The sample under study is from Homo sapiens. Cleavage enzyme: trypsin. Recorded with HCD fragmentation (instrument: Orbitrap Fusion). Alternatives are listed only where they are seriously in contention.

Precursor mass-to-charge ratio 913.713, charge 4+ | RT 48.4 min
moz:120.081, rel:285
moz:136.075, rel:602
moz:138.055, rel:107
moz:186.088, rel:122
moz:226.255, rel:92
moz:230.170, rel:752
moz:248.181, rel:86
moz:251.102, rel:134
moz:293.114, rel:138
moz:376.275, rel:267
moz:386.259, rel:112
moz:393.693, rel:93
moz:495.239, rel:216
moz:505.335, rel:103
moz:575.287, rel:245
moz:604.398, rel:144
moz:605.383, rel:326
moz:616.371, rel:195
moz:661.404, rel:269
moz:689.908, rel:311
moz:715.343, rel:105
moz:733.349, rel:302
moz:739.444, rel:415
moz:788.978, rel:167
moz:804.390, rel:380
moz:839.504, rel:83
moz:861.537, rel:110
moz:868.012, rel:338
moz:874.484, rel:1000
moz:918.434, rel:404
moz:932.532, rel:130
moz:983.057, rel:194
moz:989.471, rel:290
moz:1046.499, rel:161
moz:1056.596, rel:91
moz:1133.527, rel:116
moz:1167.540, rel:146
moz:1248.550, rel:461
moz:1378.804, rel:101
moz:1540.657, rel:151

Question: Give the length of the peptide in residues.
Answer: The peptide is 28 residues long.

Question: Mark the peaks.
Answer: 376.275: y1, 605.383: y3, 874.484: y6, 616.371: y7++, 1378.804: y8, 689.908: y8++, 739.444: y9++, 788.978: y10++, 839.504: y11++, 868.012: y12++, 932.532: y13++, 983.057: y14++, 1056.596: y15++, 575.287: b3, 733.349: b5, 804.390: b6, 918.434: b7, 989.471: b8, 1046.499: b9, 1133.527: b10, 1248.550: b11, 1540.657: b13, 715.343: b5-H2O, 186.088: int(AN), 293.114: int(YE), 505.335: int(FK[TMT6plex]), 604.398: int(VFK[TMT6plex]), 120.081: immonium F, 136.075: immonium Y, 230.170: intact tag

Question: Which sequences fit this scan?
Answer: {"[TMT6plex]-TEDGTANAGSDYEFTEGTVVFK[TMT6plex]PGDTQK[TMT6plex]": 0.99}

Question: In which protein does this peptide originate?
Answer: Sodium/calcium exchanger 1 (SLC8A1, P32418), residues 446 to 473.

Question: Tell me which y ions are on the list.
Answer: y1, y3, y6, y7, y8, y9, y10, y11, y12, y13, y14 and y15.

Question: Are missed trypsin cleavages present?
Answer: None present.